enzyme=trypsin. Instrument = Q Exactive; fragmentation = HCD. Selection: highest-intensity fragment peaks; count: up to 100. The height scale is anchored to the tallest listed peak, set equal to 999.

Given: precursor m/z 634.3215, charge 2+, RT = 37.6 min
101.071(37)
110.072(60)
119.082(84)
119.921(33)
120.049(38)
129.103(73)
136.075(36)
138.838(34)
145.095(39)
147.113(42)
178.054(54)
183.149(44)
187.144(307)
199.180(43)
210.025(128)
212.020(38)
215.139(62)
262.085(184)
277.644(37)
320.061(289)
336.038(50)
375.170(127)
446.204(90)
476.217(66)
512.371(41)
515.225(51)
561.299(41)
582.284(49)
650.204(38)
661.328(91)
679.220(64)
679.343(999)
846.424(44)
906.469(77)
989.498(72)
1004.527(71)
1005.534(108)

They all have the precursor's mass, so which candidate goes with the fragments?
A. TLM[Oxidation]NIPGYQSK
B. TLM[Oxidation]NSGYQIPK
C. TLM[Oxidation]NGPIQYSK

A. Match counts for b and y ions: 6 for A, 4 for B and 4 for C.

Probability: 99%
Peak assignments:
immonium Q 101.071
y1-H2O+ 129.103
immonium Y 136.075
y1+ 147.113
a2+ 187.144
b2+ 215.139
int. M[Oxidation]N 262.085
int. LM[Oxidation]N 375.170
int. PGYQ 446.204
b4+ 476.217
y5+ 582.284
y6-H2O+ 661.328
y6+ 679.343
y8+ 906.469